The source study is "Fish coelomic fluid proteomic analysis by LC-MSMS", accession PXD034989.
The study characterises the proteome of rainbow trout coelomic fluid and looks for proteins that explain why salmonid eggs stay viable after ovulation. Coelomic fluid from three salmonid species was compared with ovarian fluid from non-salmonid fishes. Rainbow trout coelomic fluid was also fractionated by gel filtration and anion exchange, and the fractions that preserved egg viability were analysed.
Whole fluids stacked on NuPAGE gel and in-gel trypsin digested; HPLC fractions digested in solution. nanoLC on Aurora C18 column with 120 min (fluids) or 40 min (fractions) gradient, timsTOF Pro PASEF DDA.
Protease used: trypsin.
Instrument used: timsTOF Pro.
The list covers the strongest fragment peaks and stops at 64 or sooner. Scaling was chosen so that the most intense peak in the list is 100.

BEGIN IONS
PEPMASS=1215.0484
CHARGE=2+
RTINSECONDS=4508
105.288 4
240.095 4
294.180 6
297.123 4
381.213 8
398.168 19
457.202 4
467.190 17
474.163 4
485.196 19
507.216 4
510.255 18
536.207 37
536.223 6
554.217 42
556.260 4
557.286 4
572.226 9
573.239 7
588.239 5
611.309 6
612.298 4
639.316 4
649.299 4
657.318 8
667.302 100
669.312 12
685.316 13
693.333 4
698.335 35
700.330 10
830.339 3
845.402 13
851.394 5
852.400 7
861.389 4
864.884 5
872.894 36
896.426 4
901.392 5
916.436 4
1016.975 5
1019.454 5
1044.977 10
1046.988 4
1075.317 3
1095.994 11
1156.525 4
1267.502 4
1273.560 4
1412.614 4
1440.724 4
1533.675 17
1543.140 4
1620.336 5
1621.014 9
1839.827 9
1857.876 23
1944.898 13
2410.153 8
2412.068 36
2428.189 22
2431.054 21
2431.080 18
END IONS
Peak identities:
ion	m/z
y2	294.180
y3	381.213
y4	510.255
y5	611.309
y6	698.335
y7	845.402
y8	916.436
y11	1273.560
y13	1533.675
y15 2+	872.894
y16	1857.876
y17	1944.898
y19 2+	1044.977
b2	240.095
b4	398.168
b5	485.196
b6	572.226
b7	685.316
b9	896.426
b11	1156.525
y16-H2O	1839.827
b5-H2O	467.190
b6-H2O	554.217
b7-H2O	667.302
a5	457.202
a7	657.318
Candidates, best first:
1. [-17.0265]-QQTGSSLPNPYDNQAFSTESFK [almost certain, 99%]
Modified residues: cyclisation to pyroglutamate on the N-terminus
Chemical formula: C106H153N27O39
Calculated mass: 2428.0819 Da
Precursor error: +0.1 ppm
Bonds covered: 15 of 21
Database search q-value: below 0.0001
Measured neutral mass: 2428.082 Da